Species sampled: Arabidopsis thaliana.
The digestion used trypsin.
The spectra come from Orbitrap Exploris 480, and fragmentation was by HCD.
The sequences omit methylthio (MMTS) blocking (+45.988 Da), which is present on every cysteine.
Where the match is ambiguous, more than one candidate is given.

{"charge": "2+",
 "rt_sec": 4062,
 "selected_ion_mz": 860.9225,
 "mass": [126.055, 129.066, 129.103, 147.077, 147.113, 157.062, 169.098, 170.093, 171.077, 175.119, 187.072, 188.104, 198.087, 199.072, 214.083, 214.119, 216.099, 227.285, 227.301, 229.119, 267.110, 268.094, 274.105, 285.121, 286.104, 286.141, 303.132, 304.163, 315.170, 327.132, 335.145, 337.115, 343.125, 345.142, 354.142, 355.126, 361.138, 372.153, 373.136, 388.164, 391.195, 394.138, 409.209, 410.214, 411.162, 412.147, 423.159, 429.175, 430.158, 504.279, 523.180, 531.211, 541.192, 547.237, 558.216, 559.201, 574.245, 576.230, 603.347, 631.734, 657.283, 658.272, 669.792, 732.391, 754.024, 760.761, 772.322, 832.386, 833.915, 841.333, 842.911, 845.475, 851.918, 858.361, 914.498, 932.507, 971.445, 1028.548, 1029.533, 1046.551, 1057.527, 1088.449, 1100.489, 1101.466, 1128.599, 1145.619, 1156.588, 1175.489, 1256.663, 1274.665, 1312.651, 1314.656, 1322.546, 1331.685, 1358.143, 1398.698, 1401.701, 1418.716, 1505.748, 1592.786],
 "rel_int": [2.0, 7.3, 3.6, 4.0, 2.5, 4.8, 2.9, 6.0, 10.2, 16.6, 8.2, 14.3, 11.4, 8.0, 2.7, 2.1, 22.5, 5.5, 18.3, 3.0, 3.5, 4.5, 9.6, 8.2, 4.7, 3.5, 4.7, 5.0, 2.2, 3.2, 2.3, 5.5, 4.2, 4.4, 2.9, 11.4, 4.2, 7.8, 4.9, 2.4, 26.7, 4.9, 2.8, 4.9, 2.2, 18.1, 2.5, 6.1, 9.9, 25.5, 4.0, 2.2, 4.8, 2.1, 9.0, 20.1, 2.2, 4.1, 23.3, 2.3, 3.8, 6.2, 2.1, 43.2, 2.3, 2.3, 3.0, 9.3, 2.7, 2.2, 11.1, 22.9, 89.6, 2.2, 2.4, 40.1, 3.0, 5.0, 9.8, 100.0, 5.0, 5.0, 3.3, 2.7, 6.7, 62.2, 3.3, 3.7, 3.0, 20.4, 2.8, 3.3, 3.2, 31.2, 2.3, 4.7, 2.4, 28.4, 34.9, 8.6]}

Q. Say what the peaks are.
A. 175.119 (y1) | 304.163 (y2) | 391.195 (y3) | 504.279 (y4) | 603.347 (y5) | 732.391 (y6) | 845.475 (y7) | 932.507 (y8) | 1046.551 (y9) | 1145.619 (y10) | 1274.665 (y11) | 1331.685 (y12) | 1418.716 (y13) | 1505.748 (y14) | 1592.786 (y15) | 216.099 (b2) | 303.132 (b3) | 576.230 (b6) | 914.498 (y8-18) | 1028.548 (y9-18) | 1029.533 (y9-17) | 1128.599 (y10-17) | 1256.663 (y11-18) | 1314.656 (y12-17) | 1401.701 (y13-17) | 198.087 (b2-18) | 199.072 (b2-17) | 285.121 (b3-18) | 286.104 (b3-17) | 372.153 (b4-18) | 373.136 (b4-17) | 429.175 (b5-18) | 430.158 (b5-17) | 558.216 (b6-18) | 559.201 (b6-17) | 657.283 (b7-18) | 658.272 (b7-17) | 858.361 (b9-18) | 971.445 (b10-18) | 1100.489 (b11-18) | 1101.466 (b11-17) | 1312.651 (b13-18) | 188.104 (a2) | 851.918 (precursor-18^2) | 187.072 (GE internal) | 214.119 (VN internal) | 229.119 (EV internal) | 274.105 (SGE internal) | 286.141 (GEV internal) | 315.170 (NSI internal) | 361.138 (SSGE internal)

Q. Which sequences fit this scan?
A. QSSSGEVNSIEVLSER (0.99)

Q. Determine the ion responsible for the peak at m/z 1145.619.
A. The m/z 1145.619 peak is y10, meaning the last 10 residues (VNSIEVLSER), charge 1+.